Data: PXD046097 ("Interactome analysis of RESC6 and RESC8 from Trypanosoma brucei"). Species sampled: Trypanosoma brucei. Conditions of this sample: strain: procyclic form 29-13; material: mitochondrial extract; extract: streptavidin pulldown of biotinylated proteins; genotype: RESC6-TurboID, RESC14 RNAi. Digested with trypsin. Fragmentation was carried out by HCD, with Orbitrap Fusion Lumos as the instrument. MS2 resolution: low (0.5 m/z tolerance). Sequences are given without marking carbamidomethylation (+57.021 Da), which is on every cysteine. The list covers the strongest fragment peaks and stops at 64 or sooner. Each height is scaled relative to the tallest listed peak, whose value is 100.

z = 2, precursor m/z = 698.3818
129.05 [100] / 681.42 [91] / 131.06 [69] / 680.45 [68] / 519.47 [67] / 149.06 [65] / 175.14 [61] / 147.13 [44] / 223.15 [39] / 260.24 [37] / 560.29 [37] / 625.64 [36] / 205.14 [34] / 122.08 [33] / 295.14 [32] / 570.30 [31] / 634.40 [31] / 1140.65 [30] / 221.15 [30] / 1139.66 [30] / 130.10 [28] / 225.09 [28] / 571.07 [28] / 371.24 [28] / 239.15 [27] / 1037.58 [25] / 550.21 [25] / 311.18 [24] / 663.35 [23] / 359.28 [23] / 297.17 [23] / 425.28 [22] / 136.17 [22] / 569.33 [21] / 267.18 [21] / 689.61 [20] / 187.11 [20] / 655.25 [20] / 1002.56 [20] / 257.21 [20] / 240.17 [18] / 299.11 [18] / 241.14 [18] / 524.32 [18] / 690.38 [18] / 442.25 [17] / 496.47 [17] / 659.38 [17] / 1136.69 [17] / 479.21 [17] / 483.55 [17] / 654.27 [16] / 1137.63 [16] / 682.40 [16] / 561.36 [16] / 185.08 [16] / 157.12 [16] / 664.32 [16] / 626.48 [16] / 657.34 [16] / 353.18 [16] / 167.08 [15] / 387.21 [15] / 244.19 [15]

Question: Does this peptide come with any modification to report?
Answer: Modifications to report: none.

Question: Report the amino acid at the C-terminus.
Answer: Lysine [K].

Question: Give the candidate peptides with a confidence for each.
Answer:
1. KQHEENSLAVLK, 0.99

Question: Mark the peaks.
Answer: y1 (147.13), y2 (260.24), y3 (359.28), y9 (1002.56), y10 (1139.66), y10^2 (570.30), b2 (257.21), b9 (1037.58), b9^2 (519.47), b10 (1136.69), y1-18 (129.05), b2-18 (239.15), b11^2 or y11-18^2 (625.64), y11^2 or b5-18 (634.40), parent-18^2 (689.61)